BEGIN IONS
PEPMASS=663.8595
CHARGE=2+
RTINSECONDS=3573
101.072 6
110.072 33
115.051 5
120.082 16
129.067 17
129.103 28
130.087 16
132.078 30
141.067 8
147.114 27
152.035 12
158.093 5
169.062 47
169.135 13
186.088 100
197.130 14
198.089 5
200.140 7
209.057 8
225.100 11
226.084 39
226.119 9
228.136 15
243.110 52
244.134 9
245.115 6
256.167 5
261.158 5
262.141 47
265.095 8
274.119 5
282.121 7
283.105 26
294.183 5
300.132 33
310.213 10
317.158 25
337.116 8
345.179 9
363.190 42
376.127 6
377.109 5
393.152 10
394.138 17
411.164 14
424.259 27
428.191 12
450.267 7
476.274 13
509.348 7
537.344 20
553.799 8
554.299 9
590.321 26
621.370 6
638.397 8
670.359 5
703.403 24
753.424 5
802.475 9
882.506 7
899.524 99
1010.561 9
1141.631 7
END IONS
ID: GQNQPVLNITN[Deamidated]K (confidence 99%)
Modifications: deamidation on N11; Theoretical neutral mass: 1325.6939 Da; Cleavages seen: 10 of 11; Precursor neutral mass: 1325.704 Da; Residues the ladder does not order: G1-Q2
Peak assignments: [(147.114, "y(1)"), (262.141, "y(2)"), (363.190, "y(3)"), (476.274, "y(4)"), (590.321, "y(5)"), (703.403, "y(6)"), (802.475, "y(7)"), (899.524, "y(8)"), (450.267, "y(8)++"), (1141.631, "y(10)"), (186.088, "b(2)"), (300.132, "b(3)"), (428.191, "b(4)"), (129.103, "y(1)-H2O"), (130.087, "y(1)-NH3"), (245.115, "y(2)-NH3"), (345.179, "y(3)-H2O"), (882.506, "y(8)-NH3"), (1010.561, "y(9)-NH3"), (169.062, "b(2)-NH3"), (282.121, "b(3)-H2O"), (283.105, "b(3)-NH3"), (411.164, "b(4)-NH3"), (158.093, "a(2)"), (169.135, "int(PV-CO)"), (197.130, "int(PV)"), (200.140, "int(LN-CO)"), (226.119, "int(QP)"), (228.136, "int(LN)"), (243.110, "int(QN)"), (310.213, "int(PVL)"), (424.259, "int(PVLN)"), (537.344, "int(PVLNI)"), (101.072, "immonium Q")]

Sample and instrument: The biological material was derived from Homo sapiens. Recorded for this sample: method: Q Exactive, LC-MS/MS. Proteins were cut into peptides with trypsin. Fragmentation technique: HCD.